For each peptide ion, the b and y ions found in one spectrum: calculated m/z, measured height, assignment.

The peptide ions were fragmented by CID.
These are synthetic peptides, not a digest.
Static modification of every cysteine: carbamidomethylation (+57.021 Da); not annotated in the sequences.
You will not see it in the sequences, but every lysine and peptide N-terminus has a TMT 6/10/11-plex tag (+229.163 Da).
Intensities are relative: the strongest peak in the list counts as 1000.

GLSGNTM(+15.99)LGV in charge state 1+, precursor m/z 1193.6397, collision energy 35
400.276|60 [b(2)]  487.308|120 [b(3)]  544.329|70 [b(4)]  658.372|330 [b(5)]  759.420|440 [b(6)]
794.371|40 [y(8)]  906.455|550 [b(7)]  907.455|50 [y(9)]  1019.539|1000 [b(8)]  1076.561|430 [b(9)]

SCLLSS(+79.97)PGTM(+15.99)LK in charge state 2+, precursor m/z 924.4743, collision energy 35
376.276|130 [y(1)]  477.233|20 [b(2)]  489.360|30 [y(2)]  529.761|10 [y(7)(2+)]  590.317|50 [b(3)]
636.395|30 [y(3)]  703.401|90 [b(4)]  737.443|60 [y(4)]  766.377|30 [y(11)(2+)]  790.433|60 [b(5)]
794.464|30 [y(5)]  891.517|1000 [y(6)]  957.431|10 [b(6)]  1054.484|10 [b(7)]  1058.516|10 [y(7)]
1111.506|10 [b(8)]  1145.547|20 [y(8)]  1212.553|10 [b(9)]  1359.589|10 [b(10)]  1472.673|20 [b(11)]

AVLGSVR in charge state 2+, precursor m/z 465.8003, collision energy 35
175.119|610 [y(1)]  274.187|100 [y(2)]  301.207|360 [b(1)]  315.700|50 [y(6)(2+)]  361.219|50 [y(3)]
400.276|480 [b(2)]  418.241|350 [y(4)]  513.360|420 [b(3)]  531.325|340 [y(5)]  570.381|390 [b(4)]
630.393|470 [y(6)]  657.413|1000 [b(5)]  756.482|550 [b(6)]

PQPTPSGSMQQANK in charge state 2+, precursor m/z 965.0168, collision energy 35
327.223|10 [b(1)]  376.276|160 [y(1)]  455.282|750 [b(2)]  490.319|170 [y(2)]  552.334|80 [b(3)]
561.356|190 [y(3)]  590.303|10 [y(9)(2+)]  638.829|50 [y(10)(2+)]  653.382|380 [b(4)]  689.414|170 [y(4)]
737.880|50 [y(12)(2+)]  817.473|110 [y(5)]  837.467|130 [b(6)]  894.488|70 [b(7)]  948.513|140 [y(6)]
981.520|70 [b(8)]  1035.545|70 [y(7)]  1092.567|190 [y(8)]  1112.561|110 [b(9)]  1179.599|70 [y(9)]
1240.619|160 [b(10)]  1276.652|910 [y(10)]  1368.678|230 [b(11)]  1377.699|80 [y(11)]  1439.715|150 [b(12)]
1474.752|1000 [y(12)]  1553.758|200 [b(13)]  1602.811|30 [y(13)]

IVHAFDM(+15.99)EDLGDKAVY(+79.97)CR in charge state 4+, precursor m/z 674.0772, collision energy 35
290.194|110 [b(3)(2+)]  325.713|90 [b(4)(2+)]  343.254|50 [b(1)]  399.247|40 [b(5)(2+)]  442.323|100 [b(2)]
456.761|170 [b(6)(2+)]  464.230|10 [y(9)(3+)]  502.572|20 [y(10)(3+)]  530.278|50 [b(7)(2+)]  545.586|40 [y(11)(3+)]
553.275|120 [y(6)(2+)]  578.179|60 [y(3)]  579.382|150 [b(3)]  594.598|20 [y(12)(3+)]  594.800|80 [b(8)(2+)]
610.788|70 [y(7)(2+)]  632.941|20 [y(13)(3+)]  639.299|180 [y(8)(2+)]  649.341|200 [b(13)(3+)]  650.419|150 [b(4)]
652.313|1000 [b(9)(2+)]  677.248|20 [y(4)]  695.841|160 [y(9)(2+)]  705.642|30 [y(15)(3+)]  708.855|40 [b(10)(2+)]
737.366|20 [b(11)(2+)]  748.285|40 [y(5)]  751.329|20 [y(16)(3+)]  753.355|120 [y(10)(2+)]  784.352|30 [y(17)(3+)]
787.053|30 [b(16)(3+)]  794.879|50 [b(12)(2+)]  797.487|20 [b(5)]  817.876|40 [y(11)(2+)]  840.397|30 [b(17)(3+)]
891.394|110 [y(12)(2+)]  912.514|30 [b(6)]  948.907|110 [y(13)(2+)]  973.508|20 [b(13)(2+)]  1022.441|80 [y(14)(2+)]
1058.561|20 [b(15)(2+)]  1059.549|10 [b(7)]  1105.543|10 [y(6)]  1188.592|20 [b(8)]

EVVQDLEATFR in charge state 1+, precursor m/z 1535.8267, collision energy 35
458.281|60 [b(2)]  494.272|180 [y(4)]  557.350|100 [b(3)]  623.315|30 [y(5)]  685.408|100 [b(4)]
736.399|1000 [y(6)]  800.435|560 [b(5)]  851.426|80 [y(7)]  913.519|270 [b(6)]  979.484|30 [y(8)]
1042.562|540 [b(7)]  1078.553|60 [y(9)]  1113.599|400 [b(8)]  1177.621|520 [y(10)]  1214.647|210 [b(9)]
1361.715|190 [b(10)]

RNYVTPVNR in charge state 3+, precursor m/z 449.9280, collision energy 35
175.119|290 [y(1)]  193.639|170 [b(1)(2+)]  194.619|20 [y(3)(2+)]  243.145|190 [y(4)(2+)]  250.661|350 [b(2)(2+)]
289.162|50 [y(2)]  293.669|80 [y(5)(2+)]  332.192|270 [b(3)(2+)]  343.203|10 [y(6)(2+)]  381.727|280 [b(4)(2+)]
386.271|100 [b(1)]  388.230|130 [y(3)]  424.735|70 [y(7)(2+)]  432.250|890 [b(5)(2+)]  480.777|70 [b(6)(2+)]
481.756|10 [y(8)(2+)]  485.283|1000 [y(4)]  530.311|820 [b(7)(2+)]  586.331|670 [y(5)]  587.333|930 [b(8)(2+)]
663.378|30 [b(3)]  685.399|170 [y(6)]  762.446|50 [b(4)]  848.462|130 [y(7)]  863.494|50 [b(5)]
962.505|40 [y(8)]

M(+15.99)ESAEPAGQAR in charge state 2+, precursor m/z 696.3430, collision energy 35
599.326|40 [y(6)]  664.317|1000 [b(4)]  793.360|30 [b(5)]  886.438|10 [y(9)]

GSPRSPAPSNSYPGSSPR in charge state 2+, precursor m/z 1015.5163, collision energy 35
359.204|29 [y(3)]  374.224|132 [b(2)]  471.276|29 [b(3)]  590.817|29 [b(10)(2+)]  600.310|353 [y(6)]
610.289|118 [y(12)(2+)]  627.378|265 [b(4)]  634.333|74 [b(11)(2+)]  702.331|29 [y(14)(2+)]  714.410|191 [b(5)]
715.865|191 [b(12)(2+)]  763.373|191 [y(7)]  764.391|132 [b(13)(2+)]  780.382|29 [y(15)(2+)]  792.902|59 [b(14)(2+)]
811.462|59 [b(6)]  828.908|662 [y(16)(2+)]  836.418|235 [b(15)(2+)]  850.405|221 [y(8)]  872.424|118 [y(17)(2+)]
879.934|353 [b(16)(2+)]  882.500|279 [b(7)]  928.460|294 [b(17)(2+)]  964.448|118 [y(9)]  979.552|471 [b(8)]
1051.480|44 [y(10)]  1066.584|74 [b(9)]  1148.533|397 [y(11)]  1180.627|162 [b(10)]  1219.570|103 [y(12)]
1267.659|147 [b(11)]  1316.623|1000 [y(13)]  1403.655|779 [y(14)]  1430.723|515 [b(12)]  1584.797|44 [b(14)]
1656.809|29 [y(16)]  1671.829|103 [b(15)]  1758.861|250 [b(16)]  1855.914|147 [b(17)]

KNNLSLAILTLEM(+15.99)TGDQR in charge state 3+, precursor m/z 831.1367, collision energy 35
303.178|170 [y(2)]  408.261|40 [b(3)(2+)]  418.204|30 [y(3)]  464.803|50 [b(4)(2+)]  475.226|80 [y(4)]
483.221|20 [y(8)(2+)]  508.319|150 [b(5)(2+)]  533.745|10 [y(9)(2+)]  564.861|190 [b(6)(2+)]  576.274|100 [y(5)]
587.428|80 [b(1)]  590.287|20 [y(10)(2+)]  600.379|1000 [b(7)(2+)]  646.829|20 [y(11)(2+)]  656.921|870 [b(8)(2+)]
682.348|20 [y(12)(2+)]  701.471|30 [b(2)]  713.463|670 [b(9)(2+)]  723.309|110 [y(6)]  738.890|20 [y(13)(2+)]
763.987|400 [b(10)(2+)]  782.406|40 [y(14)(2+)]  815.514|50 [b(3)]  820.529|40 [b(11)(2+)]  852.352|210 [y(7)]
885.050|310 [b(12)(2+)]  895.969|20 [y(16)(2+)]  928.598|30 [b(4)]  952.991|10 [y(17)(2+)]  958.568|120 [b(13)(2+)]
965.436|150 [y(8)]  1009.092|60 [b(14)(2+)]  1015.630|20 [b(5)]  1037.603|120 [b(15)(2+)]  1066.483|290 [y(9)]
1095.116|280 [b(16)(2+)]  1128.714|20 [b(6)]  1159.146|50 [b(17)(2+)]  1179.567|140 [y(10)]  1199.751|60 [b(7)]
1292.651|50 [y(11)]  1312.835|40 [b(8)]  1363.689|30 [y(12)]  1425.919|30 [b(9)]